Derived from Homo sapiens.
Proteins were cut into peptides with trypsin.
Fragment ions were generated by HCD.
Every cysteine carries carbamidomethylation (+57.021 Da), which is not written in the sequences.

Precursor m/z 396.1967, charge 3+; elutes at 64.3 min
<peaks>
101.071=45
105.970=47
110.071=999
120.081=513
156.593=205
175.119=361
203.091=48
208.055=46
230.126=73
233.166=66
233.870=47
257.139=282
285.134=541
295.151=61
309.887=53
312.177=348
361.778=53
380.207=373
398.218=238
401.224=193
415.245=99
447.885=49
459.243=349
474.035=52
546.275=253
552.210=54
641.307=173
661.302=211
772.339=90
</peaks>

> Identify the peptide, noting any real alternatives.
* HFLQDSFHR - 99%

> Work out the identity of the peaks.
imm(H) 110.071 | b2 285.134 | imm(F) 120.081 | b3-H2O 380.207 | y1 175.119 | y3 459.243 | y2 312.177 | a2 257.139 | y4 546.275 | b3 398.218 | y5 661.302 | y2^2+ 156.593 | b5 641.307 | y6-NH3 772.339 | y3^2+ 230.126 | y2-NH3 295.151 | imm(Q) 101.071

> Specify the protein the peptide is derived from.
Vertnin (VRTN, Q9H8Y1), residues 318 to 326.

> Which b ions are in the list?
b2, b3 and b5.

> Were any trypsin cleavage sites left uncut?
None were missed.